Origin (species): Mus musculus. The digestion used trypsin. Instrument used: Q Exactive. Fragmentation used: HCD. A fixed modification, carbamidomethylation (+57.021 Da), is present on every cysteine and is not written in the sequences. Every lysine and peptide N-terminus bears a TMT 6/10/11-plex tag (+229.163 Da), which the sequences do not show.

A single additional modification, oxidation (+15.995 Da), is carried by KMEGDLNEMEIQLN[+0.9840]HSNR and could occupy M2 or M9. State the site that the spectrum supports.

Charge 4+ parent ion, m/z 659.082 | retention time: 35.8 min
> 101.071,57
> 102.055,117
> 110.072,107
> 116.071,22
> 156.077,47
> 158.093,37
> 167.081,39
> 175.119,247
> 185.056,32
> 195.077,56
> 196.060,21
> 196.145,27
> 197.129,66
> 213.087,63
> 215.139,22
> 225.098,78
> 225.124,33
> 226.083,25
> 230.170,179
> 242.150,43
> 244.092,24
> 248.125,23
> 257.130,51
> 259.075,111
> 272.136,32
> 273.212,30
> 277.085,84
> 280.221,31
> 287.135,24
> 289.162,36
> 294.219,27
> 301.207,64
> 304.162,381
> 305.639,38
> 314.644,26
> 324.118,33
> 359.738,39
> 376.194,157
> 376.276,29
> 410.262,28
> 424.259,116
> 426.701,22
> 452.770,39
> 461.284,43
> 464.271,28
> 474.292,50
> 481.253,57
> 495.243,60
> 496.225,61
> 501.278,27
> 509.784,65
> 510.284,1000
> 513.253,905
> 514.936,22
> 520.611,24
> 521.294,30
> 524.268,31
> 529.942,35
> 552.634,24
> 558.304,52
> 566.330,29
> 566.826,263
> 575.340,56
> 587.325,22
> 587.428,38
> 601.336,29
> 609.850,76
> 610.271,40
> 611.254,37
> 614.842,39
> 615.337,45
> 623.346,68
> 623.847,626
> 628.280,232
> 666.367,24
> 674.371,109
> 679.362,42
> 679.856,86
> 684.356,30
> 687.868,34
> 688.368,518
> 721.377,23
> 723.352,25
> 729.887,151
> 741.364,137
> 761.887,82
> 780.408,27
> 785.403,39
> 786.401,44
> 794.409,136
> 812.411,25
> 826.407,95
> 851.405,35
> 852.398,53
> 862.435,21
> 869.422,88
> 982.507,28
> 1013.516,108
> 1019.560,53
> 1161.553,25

Localization to M9 is in line with b5²⁺ at 510.284, b7²⁺ at 623.847 and b8²⁺ at 688.368; localization to M2 is not. site: M9 | peptide: KMEGDLNEM[+15.9949]EIQLN[+0.9840]HSNR.

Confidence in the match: high
Fragment ions: 101.071: imm. Q | 102.055: imm. E | 110.072: imm. H | 158.093: y1-NH3 | 175.119: y1 | 225.098: int(HS) | 226.083: int(NE-H2O) | 230.170: whole tag | 242.150: int(IQ) | 244.092: int(NE) | 248.125: y4-H2O²⁺ | 257.130: y4²⁺ | 259.075: int(EM[+15.9949]-H2O) | 272.136: y2-NH3 | 277.085: int(EM[+15.9949]) | 289.162: y2 | 294.219: b1²⁺ | 305.639: y5-H2O²⁺ | 314.644: y5²⁺ | 359.738: b2²⁺ | 376.194: y3 | 424.259: b3²⁺ | 426.701: y7-NH3²⁺ | 452.770: b4²⁺ | 495.243: y4-H2O | 496.225: y4-NH3 | 501.278: b5-H2O²⁺ | 510.284: b5²⁺ | 513.253: y4 | 566.826: b6²⁺ | 587.428: b1 | 610.271: y5-H2O | 611.254: y5-NH3 | 614.842: b7-H2O²⁺ | 615.337: b7-NH3²⁺ | 623.847: b7²⁺ | 628.280: y5 | 679.362: b8-H2O²⁺ | 679.856: b8-NH3²⁺ | 688.368: b8²⁺ | 723.352: y6-H2O | 741.364: y6 | 761.887: b9²⁺ | 826.407: b10²⁺ | 851.405: y7-H2O | 852.398: y7-NH3 | 869.422: y7 | 982.507: y8 | 1019.560: b5